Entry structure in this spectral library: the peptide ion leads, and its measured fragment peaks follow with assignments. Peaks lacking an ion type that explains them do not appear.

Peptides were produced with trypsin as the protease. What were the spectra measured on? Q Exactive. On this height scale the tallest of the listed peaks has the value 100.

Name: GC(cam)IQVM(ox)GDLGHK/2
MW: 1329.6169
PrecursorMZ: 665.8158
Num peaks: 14
101.071 9 Q immonium
110.072 19 H immonium
129.102 9 y1-H2O
190.065 12 a2
195.088 10 internal GH
218.059 100 b2
266.162 12 y2-H2O
284.173 20 y2
331.141 8 b3
341.193 10 y3
454.278 17 y4
626.324 13 y6
808.426 21 y8-CH4SO
872.413 13 y8
Posterior probability: 99%

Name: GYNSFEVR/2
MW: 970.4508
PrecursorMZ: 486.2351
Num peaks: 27
112.087 2 R-NH3 immonium
120.081 9 F immonium
136.076 100 Y immonium
158.093 8 y1-NH3
174.088 3 internal NS-CO
175.119 22 y1
184.072 1 internal NS-H2O
193.098 83 a2
202.083 4 internal NS
207.114 5 internal SF-CO
221.093 7 b2
235.108 4 internal SF
249.125 1 internal FE-CO
257.161 6 y2-NH3
274.188 33 y2
277.119 4 internal FE
331.140 2 internal NSF-H2O
349.150 4 internal NSF
364.152 4 internal SFE
385.220 2 y3-H2O
403.231 13 y3
478.194 3 internal NSFE
550.302 14 y4
637.332 25 y5
733.367 4 y6-H2O
734.349 21 y6-NH3
751.375 42 y6
Posterior probability: 99%

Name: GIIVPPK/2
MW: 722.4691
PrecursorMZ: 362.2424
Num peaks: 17
101.108 2 K immonium
129.103 28 y1-H2O
130.087 12 y1-NH3
143.118 70 a2
147.113 22 y1
169.134 3 internal VP-CO
171.113 8 b2
185.165 12 internal IV-CO
195.112 3 internal PP
197.129 6 internal VP
213.159 4 internal IV
226.154 5 y2-H2O
244.166 45 y2
284.198 3 b3
323.208 2 y3-H2O
341.219 100 y3
553.376 2 y5
Posterior probability: 95%

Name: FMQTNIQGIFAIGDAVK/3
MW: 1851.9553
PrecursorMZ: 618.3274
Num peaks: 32
101.070 22 Q immonium
120.081 100 F immonium
129.102 9 y1-H2O
130.086 5 y1-NH3
143.118 10 internal GI-CO
147.113 15 y1
171.112 3 internal GI
186.087 3 internal QG
187.071 2 internal DA
191.118 6 internal FA-CO
212.104 2 internal QT-H2O
216.098 4 internal TN
219.114 9 internal FA
230.114 4 internal QT
244.093 11 internal GDA
246.182 7 y2
251.122 15 a2
260.106 3 internal MQ
286.138 8 internal IGD
317.219 9 y3
329.182 4 internal TNI
343.161 8 internal GDAV
357.178 8 internal AIGD
407.176 3 b3
432.243 4 y4
489.266 25 y5
602.350 22 y6
622.266 5 b5
673.386 27 y7
735.340 5 b6
820.458 37 y8
990.558 5 y10
Posterior probability: 99%

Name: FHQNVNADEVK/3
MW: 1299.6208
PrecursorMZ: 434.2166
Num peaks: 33
101.070 4 Q immonium
102.056 16 E immonium
110.072 68 H immonium
120.082 35 F immonium
129.103 29 y1-H2O
130.087 24 y1-NH3
147.113 43 y1
158.093 11 internal NA-CO
159.076 7 internal AD-CO
186.087 20 internal NA
187.072 12 internal AD
217.083 4 internal DE-CO
243.109 6 internal QN
245.077 18 internal DE
246.181 27 y2
257.140 13 a2
266.125 9 internal HQ
285.135 100 b2
301.114 5 internal NAD
316.113 12 internal ADE
357.215 19 y3-H2O
375.223 6 y3
380.168 7 internal HQN
395.183 4 b3-H2O
413.194 46 b3
430.159 12 internal NADE
490.253 11 y4
499.241 5 a4
510.214 6 b4-NH3
527.239 28 b4
561.288 15 y5
658.302 8 y6-NH3
675.331 13 y6
Posterior probability: 99%

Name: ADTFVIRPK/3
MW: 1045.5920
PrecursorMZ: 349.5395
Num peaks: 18
112.087 9 R-NH3 immonium
120.081 100 F immonium
129.103 17 y1-H2O
130.087 6 y1-NH3
147.113 8 y1
159.077 15 a2
187.072 8 b2
226.155 5 y2-H2O
244.167 18 y2
369.261 19 internal VIR
383.241 7 y3-NH3
400.267 17 y3
496.327 6 y4-NH3
513.352 76 y4
516.331 6 internal FVIR
595.396 9 y5-NH3
612.420 91 y5
759.492 32 y6
Posterior probability: 99%